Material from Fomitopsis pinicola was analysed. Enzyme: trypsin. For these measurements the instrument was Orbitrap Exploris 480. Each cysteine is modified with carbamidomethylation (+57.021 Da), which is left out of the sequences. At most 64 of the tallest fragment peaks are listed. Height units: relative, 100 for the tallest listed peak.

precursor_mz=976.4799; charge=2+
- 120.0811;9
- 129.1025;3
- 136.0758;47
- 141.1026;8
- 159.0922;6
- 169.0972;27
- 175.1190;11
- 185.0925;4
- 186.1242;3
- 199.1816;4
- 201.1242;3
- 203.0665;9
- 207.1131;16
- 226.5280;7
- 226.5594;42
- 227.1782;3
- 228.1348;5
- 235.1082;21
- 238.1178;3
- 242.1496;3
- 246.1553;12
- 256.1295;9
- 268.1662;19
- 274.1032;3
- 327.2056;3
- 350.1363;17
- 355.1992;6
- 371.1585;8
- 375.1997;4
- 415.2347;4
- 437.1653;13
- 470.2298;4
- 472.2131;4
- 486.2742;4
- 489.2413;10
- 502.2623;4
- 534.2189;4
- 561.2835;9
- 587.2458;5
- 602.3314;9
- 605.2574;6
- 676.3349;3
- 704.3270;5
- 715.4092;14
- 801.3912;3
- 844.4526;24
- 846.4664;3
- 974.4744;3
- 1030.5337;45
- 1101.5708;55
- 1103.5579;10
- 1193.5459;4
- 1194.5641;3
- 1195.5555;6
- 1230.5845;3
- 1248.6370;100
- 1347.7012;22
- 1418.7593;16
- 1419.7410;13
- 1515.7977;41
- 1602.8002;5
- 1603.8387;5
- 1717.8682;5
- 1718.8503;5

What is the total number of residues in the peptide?
17 residues in total.

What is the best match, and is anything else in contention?
YADSPAVFAWELINEAR - 99%

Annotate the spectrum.
| m/z | ion |
|---|---|
| 120.0811 | immonium F |
| 136.0758 | immonium Y |
| 141.1026 | int PA-CO |
| 159.0922 | immonium W |
| 169.0972 | int PA |
| 175.1190 | y(1) |
| 185.0925 | int SP |
| 203.0665 | int DS |
| 207.1131 | a(2) |
| 228.1348 | int IN |
| 235.1082 | b(2) |
| 238.1178 | int SPA-H2O |
| 246.1553 | y(2) |
| 256.1295 | int SPA |
| 268.1662 | int PAV |
| 274.1032 | int ADS |
| 350.1363 | b(3) |
| 355.1992 | int SPAV |
| 371.1585 | int ADSP |
| 375.1997 | y(3) |
| 415.2347 | int PAVF |
| 437.1653 | b(4) |
| 472.2131 | y(4)-NH3 |
| 486.2742 | int PAVFA |
| 489.2413 | y(4) |
| 534.2189 | b(5) |
| 587.2458 | b(6)-H2O |
| 602.3314 | y(5) |
| 605.2574 | b(6) |
| 676.3349 | a(7) |
| 704.3270 | b(7) |
| 715.4092 | y(6) |
| 844.4526 | y(7) |
| 1030.5337 | y(8) |
| 1101.5708 | y(9) |
| 1248.6370 | y(10) |
| 1347.7012 | y(11) |
| 1418.7593 | y(12) |
| 1515.7977 | y(13) |
| 1717.8682 | y(15) |

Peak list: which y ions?
y1, y2, y3, y4, y5, y6, y7, y8, y9, y10, y11, y12, y13 and y15.